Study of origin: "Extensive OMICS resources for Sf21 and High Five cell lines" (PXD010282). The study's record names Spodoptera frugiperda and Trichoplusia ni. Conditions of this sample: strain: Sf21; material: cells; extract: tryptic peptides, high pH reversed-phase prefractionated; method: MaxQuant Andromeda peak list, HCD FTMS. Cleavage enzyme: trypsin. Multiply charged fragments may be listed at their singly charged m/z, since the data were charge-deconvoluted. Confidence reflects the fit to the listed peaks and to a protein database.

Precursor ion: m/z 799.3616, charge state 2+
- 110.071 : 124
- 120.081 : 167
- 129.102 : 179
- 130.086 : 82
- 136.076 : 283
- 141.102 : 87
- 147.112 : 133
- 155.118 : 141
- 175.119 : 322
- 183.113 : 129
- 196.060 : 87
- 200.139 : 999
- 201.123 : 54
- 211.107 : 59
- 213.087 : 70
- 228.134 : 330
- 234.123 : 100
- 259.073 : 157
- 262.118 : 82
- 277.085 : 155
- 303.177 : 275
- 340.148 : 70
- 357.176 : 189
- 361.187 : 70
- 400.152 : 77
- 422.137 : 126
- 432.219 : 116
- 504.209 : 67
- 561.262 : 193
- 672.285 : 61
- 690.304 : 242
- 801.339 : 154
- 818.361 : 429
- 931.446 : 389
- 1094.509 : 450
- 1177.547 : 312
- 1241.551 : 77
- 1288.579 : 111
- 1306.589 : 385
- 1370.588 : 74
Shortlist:
  NIEM[Oxidation]YLQEEEQR, 99%
Precursor error: -0.2 ppm
Order taken from the database: N1-I2
Interpreted peaks:
- 110.071 : 124 ?
- 120.081 : 167 ?
- 129.102 : 179 ?
- 130.086 : 82 ?
- 136.076 : 283 Y immonium
- 141.102 : 87 ?
- 147.112 : 133 ?
- 155.118 : 141 ?
- 175.119 : 322 y(1)
- 183.113 : 129 ?
- 196.060 : 87 ?
- 200.139 : 999 a(2)
- 201.123 : 54 ?
- 211.107 : 59 b(2)-NH3
- 213.087 : 70 ?
- 228.134 : 330 b(2)
- 234.123 : 100 ?
- 259.073 : 157 internal EM[Oxidation]-H2O
- 262.118 : 82 ?
- 277.085 : 155 internal EM[Oxidation]
- 303.177 : 275 y(2)
- 340.148 : 70 b(3)-NH3
- 357.176 : 189 b(3)
- 361.187 : 70 ?
- 400.152 : 77 ?
- 422.137 : 126 ?
- 432.219 : 116 y(3)
- 504.209 : 67 b(4)
- 561.262 : 193 y(4)
- 672.285 : 61 ?
- 690.304 : 242 y(5)
- 801.339 : 154 y(6)-NH3
- 818.361 : 429 y(6)
- 931.446 : 389 y(7)
- 1094.509 : 450 y(8)
- 1177.547 : 312 y(9)-CH4SO
- 1241.551 : 77 y(9)
- 1288.579 : 111 ?
- 1306.589 : 385 y(10)-CH4SO
- 1370.588 : 74 y(10)